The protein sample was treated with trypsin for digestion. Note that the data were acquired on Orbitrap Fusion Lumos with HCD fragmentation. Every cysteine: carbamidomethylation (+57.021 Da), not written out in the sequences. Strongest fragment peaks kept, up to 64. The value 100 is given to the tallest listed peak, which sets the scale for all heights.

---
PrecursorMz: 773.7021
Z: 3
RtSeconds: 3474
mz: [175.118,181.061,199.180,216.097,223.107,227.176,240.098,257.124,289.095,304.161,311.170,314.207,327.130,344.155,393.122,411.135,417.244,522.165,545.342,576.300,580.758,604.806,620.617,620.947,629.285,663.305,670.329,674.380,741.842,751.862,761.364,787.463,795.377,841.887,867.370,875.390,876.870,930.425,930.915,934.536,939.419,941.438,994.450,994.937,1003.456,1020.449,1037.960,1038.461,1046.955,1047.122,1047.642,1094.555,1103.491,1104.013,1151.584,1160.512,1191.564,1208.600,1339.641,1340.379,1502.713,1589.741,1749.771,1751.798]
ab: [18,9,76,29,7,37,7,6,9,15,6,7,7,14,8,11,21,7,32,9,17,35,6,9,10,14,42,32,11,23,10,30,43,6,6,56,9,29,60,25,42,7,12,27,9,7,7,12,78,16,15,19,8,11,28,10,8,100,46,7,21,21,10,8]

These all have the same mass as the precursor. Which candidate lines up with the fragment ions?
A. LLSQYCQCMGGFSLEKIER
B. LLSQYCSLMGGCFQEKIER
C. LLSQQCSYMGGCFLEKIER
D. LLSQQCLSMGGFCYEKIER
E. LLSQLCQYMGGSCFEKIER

C.

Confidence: 99%
Explained peaks:
175.118  y1
199.180  a2
216.097  internal SQ
227.176  b2
257.124  internal QQ
289.095  internal QC
304.161  y2
314.207  b3
344.155  internal SQQ
393.122  internal CSY-H2O
411.135  internal CSY
417.244  y3
545.342  y4
576.300  y9^2
604.806  y10^2
670.329  y11^2
674.380  y5
751.862  y12^2
787.463  y6
795.377  y13^2
875.390  y14^2
930.425  y15-H2O^2
930.915  y15-NH3^2
934.536  y7
939.419  y15^2
994.450  y16-H2O^2
994.937  y16-NH3^2
1003.456  y16^2
1037.960  y17-H2O^2
1038.461  y17-NH3^2
1046.955  y17^2
1094.555  y8
1103.491  y18^2
1151.584  y9
1191.564  y10-NH3
1208.600  y10
1339.641  y11
1502.713  y12
1589.741  y13
1749.771  y14